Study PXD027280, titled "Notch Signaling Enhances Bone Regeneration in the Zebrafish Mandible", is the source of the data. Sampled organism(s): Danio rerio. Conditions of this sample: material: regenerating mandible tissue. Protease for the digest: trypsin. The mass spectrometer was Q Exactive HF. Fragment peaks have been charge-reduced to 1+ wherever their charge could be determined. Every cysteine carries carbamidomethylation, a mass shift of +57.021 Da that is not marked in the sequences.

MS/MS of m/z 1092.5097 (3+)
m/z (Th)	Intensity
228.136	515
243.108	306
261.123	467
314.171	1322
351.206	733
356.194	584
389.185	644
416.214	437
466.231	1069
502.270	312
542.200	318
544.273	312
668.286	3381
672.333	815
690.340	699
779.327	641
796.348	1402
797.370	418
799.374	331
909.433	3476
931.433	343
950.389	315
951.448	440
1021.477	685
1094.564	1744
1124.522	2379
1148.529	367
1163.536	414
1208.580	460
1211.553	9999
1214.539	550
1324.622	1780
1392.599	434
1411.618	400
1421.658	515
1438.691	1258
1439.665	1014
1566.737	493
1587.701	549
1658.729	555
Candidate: AELFTQSCSALDSWLQNISSQLQSDDFGK
How sure: strong
Modifications: only the fixed ones
Formula: C141H215N37O51S
Theoretical neutral mass: 3274.5088 Da
Intensity explained: 77%
Backbone bonds with an ion: 13 of 28
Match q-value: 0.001
From protein: Spectrin beta chain (sptbn2, A0AB32TRJ9)
Organism: Danio rerio
Precursor neutral mass: 3274.507 Da
Order not shown by the fragments: A1-L3, F4-Q6, S7-L11, D12-L15, S20-Q21, S24-D25, F27-K29
Peak annotations:
228.14	int(NI)
243.11	int(QN)
314.17	b3
351.21	y3
356.19	int(LQN)
416.21	int(ISSQ)
466.23	y4
544.27	b5-H2O
668.29	y6
672.33	b6-H2O
690.34	b6
779.33	y7-NH3
796.35	y7
909.43	y8
1124.52	y10
1208.58	b11
1211.55	y11
1324.62	y12
1392.60	b13-H2O
1421.66	y13-NH3
1438.69	y13
1566.74	y14